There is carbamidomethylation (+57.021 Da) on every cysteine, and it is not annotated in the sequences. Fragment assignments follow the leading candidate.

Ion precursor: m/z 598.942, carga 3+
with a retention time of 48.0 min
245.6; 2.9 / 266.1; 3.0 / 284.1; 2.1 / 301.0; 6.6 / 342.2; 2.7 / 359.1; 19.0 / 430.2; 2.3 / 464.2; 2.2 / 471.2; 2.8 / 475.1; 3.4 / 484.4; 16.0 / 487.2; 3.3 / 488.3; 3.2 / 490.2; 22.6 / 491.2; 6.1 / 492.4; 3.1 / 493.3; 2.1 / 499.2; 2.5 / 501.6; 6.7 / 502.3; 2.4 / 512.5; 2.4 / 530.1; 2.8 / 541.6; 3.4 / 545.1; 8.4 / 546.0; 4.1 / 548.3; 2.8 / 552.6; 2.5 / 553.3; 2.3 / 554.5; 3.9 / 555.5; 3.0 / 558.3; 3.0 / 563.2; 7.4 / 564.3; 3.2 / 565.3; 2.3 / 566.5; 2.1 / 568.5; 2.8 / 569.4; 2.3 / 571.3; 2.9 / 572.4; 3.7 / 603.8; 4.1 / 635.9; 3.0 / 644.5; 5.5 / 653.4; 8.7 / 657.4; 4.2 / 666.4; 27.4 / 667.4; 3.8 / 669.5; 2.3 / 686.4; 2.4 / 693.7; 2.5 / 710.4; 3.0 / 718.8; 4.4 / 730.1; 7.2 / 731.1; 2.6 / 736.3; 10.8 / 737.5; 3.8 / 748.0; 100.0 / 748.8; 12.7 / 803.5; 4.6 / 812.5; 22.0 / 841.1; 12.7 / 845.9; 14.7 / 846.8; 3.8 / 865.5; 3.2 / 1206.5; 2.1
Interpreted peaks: y3+ (359.1), y4+ (490.2), y6+ (736.3), y7+ (865.5), y9++ (545.1), y11++ (666.4), y12++ (748.0), y13++ (812.5), y14++ (841.1), b3+ (301.0), b4+ (464.2), b9++ (530.1), b10+ (1206.5), b10++ (603.8), b11++ (653.4), b12++ (718.8), y5-H2O+ (571.3), y4+ isotope (491.2), y6+ isotope (737.5)
Best hit: NGEYELSHEFVMPSR (0.99)
Monoisotopic mass: 1793.8043 Da
Intensity explained: 60%
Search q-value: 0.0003

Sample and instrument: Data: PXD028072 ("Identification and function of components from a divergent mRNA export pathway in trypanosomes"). Organism of origin: Trypanosoma cruzi Dm28c. Sample conditions: strain: Dm28c; treatment: pull-down bait TcSub2. Cleavage enzyme: trypsin. The data come from LTQ Orbitrap XL ETD. Fragment masses are of low resolution, good to about 0.5 m/z.